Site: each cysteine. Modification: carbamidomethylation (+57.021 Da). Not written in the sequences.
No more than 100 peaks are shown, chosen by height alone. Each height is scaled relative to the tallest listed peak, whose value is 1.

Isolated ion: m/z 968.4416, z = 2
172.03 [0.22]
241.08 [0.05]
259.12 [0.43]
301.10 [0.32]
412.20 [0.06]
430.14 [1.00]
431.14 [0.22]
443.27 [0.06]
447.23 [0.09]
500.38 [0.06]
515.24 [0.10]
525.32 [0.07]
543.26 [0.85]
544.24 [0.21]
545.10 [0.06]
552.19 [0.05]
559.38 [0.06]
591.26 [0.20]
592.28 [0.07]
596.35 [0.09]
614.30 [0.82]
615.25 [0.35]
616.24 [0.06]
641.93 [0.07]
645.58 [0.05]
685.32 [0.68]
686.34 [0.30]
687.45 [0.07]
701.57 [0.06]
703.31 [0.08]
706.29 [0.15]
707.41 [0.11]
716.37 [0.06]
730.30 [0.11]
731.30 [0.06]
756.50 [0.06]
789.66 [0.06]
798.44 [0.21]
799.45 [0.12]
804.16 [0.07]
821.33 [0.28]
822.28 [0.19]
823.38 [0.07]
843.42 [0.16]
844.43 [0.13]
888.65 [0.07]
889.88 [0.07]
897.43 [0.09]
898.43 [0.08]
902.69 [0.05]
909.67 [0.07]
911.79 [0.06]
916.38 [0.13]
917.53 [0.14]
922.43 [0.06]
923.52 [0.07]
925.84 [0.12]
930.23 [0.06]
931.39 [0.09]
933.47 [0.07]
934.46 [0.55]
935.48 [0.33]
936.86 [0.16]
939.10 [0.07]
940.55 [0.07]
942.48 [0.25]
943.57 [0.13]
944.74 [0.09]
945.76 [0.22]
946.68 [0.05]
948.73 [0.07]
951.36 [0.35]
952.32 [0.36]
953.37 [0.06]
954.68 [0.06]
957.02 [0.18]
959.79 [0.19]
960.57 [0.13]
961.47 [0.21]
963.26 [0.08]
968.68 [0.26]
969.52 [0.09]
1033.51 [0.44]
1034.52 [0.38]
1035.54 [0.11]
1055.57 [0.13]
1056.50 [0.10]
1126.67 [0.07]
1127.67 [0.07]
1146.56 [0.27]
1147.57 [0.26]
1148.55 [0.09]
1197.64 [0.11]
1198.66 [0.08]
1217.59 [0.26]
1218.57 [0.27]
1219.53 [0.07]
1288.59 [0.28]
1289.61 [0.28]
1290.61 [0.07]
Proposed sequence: GDSRQTEPEQCLATSEK [0.45]; else another sequence or form [0.55]
Annotated peaks: b(11) = 1288.59; y(2)-NH3 = 259.12; y(4)-NH3 = 447.23; b(7)-H2O = 756.50; b(11) iso1 = 1289.61

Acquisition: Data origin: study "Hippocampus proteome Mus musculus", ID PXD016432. Source species: Mus musculus. Enzyme used for proteolysis: trypsin. Instrument: Orbitrap Fusion ETD (fragmentation by HCD). MS2 resolution: low (0.5 m/z tolerance).